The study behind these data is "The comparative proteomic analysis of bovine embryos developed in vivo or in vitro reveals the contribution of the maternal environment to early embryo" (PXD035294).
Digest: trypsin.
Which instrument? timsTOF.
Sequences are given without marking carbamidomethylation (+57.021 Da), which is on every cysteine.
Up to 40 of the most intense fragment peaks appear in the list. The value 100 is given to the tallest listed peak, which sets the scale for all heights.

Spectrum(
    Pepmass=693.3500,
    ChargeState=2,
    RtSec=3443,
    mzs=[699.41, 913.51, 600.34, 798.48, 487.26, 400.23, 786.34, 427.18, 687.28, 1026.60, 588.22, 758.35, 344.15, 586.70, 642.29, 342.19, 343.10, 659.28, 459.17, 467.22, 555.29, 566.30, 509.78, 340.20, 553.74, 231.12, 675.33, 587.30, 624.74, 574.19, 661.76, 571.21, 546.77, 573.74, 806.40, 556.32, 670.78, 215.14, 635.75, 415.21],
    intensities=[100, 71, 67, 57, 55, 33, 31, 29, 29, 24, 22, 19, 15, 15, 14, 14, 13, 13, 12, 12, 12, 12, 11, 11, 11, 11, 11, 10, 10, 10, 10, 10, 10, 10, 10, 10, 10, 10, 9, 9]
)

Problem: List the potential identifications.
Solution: EDDLDVVLSPQR
Conf.: 99%

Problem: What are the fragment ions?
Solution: 400.23 (y3) | 459.17 (DDLD internal) | 487.26 (y4) | 588.22 (b5) | 600.34 (y5) | 659.28 (a6) | 687.28 (b6) | 699.41 (y6) | 758.35 (a7) | 786.34 (b7) | 798.48 (y7) | 913.51 (y8) | 1026.60 (y9)

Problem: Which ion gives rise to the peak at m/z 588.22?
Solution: The annotation at m/z 588.22 is b5, which stands for the first 5 residues (EDDLD), charge 1+.

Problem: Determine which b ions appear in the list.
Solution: b5, b6 and b7.